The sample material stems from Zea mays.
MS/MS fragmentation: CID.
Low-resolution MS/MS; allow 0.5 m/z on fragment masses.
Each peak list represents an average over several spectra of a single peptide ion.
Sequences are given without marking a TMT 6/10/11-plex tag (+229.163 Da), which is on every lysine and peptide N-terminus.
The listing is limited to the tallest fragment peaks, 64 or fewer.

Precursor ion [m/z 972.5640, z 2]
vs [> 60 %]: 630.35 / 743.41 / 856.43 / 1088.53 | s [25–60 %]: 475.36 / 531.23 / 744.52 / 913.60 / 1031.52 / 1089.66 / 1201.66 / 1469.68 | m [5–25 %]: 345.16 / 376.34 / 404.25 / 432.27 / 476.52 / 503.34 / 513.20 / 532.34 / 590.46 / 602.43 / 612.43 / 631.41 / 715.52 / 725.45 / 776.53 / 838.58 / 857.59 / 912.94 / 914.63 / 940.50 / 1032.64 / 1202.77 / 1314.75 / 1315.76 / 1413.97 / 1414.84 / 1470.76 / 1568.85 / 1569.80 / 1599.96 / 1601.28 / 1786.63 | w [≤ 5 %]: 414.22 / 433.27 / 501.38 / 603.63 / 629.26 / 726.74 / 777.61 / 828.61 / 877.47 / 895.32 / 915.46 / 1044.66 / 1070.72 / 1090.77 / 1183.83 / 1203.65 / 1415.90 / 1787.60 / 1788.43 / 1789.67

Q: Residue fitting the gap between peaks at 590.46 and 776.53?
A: Here the gap is 186.07, a match for tryptophan (W) with its residue mass of 186.08.

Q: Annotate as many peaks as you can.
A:
743.41	b5
630.35	b4
1088.53	y8
856.43	b6
475.36	y2
531.23	b3
1201.66	y9
1089.66	y8 iso1
1031.52	y7
913.60	b7
1469.68	b12
744.52	b5 iso1
432.27	b2
1202.77	y9 iso1
1314.75	y10
376.34	y1
857.59	b6 iso1
1470.76	b12 iso1
1032.64	y7 iso1
503.34	a3
631.41	b4 iso1
1413.97	y11
602.43	a4
914.63	b7 iso1
345.16	b1
513.20	b3-H2O
1414.84	y11 iso1
590.46	y3
476.52	y2 iso1
1569.80	b13 iso1
1568.85	b13
715.52	a5
532.34	b3 iso1
1599.96	y13
404.25	a2
776.53	y4
612.43	b4-H2O
725.45	b5-H2O
838.58	b6-H2O
877.47	y5
828.61	a6
414.22	b2-H2O
433.27	b2 iso1

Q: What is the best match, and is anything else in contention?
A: DSVVILGGPTWDVK 0.99

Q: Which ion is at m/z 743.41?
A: The ion observed at m/z 743.41 is b5. It represents the first 5 residues (DSVVI), charge 1+.

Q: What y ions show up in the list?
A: y1, y2, y3, y4, y5, y7, y8, y9, y10, y11 and y13.